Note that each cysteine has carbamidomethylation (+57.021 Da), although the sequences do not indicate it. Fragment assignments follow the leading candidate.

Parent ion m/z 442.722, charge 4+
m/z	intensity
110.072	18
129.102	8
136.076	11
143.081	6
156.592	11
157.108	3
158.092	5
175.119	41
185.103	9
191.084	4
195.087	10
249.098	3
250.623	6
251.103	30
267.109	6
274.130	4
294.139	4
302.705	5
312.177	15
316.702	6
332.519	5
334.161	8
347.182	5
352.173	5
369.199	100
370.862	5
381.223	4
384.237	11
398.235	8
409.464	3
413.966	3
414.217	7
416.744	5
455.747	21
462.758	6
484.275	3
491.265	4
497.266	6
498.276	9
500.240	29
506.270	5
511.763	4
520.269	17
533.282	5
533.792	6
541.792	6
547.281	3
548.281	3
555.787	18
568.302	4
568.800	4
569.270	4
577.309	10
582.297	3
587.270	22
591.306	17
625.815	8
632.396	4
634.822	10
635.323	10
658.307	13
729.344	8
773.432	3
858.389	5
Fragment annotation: 110.072 [Imm-H]; 136.076 [Imm-Y]; 143.081 [int AA]; 156.592 [y2²⁺]; 157.108 [y1-H2O]; 158.092 [y1-NH3]; 175.119 [y1]; 185.103 [y3²⁺]; 195.087 [int GH]; 249.098 [int HE-H2O]; 250.623 [y4²⁺]; 251.103 [a2]; 267.109 [int HE]; 294.139 [y5²⁺]; 312.177 [y2]; 347.182 [b8³⁺]; 352.173 [y3-NH3]; 369.199 [y3]; 370.862 [b9³⁺]; 413.966 [y14⁴⁺]; 414.217 [y14⁴⁺ isotope]; 455.747 [b7²⁺]; 497.266 [y13³⁺]; 500.240 [y4]; 520.269 [b8²⁺]; 548.281 [int PLHEA]; 555.787 [b9²⁺]; 582.297 [b10-H2O²⁺]; 587.270 [y5]; 591.306 [b10²⁺]; 625.815 [b11-H2O²⁺]; 634.822 [b11²⁺]; 635.323 [b11²⁺ isotope]; 658.307 [y6]; 729.344 [y7]; 773.432 [b6]; 858.389 [y8]
Peptide candidates: {"DYKRPLHEAASMGHR": 0.99}
Modified residues: none | From protein: Ankyrin repeat domain-containing protein 16 (ANKRD16, Q6P6B7) | Protein positions: 70-84 | Precursor neutral mass: 1766.859 Da

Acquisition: Organism of origin: Homo sapiens. The peptides result from digestion with trypsin. Precursors were fragmented using HCD.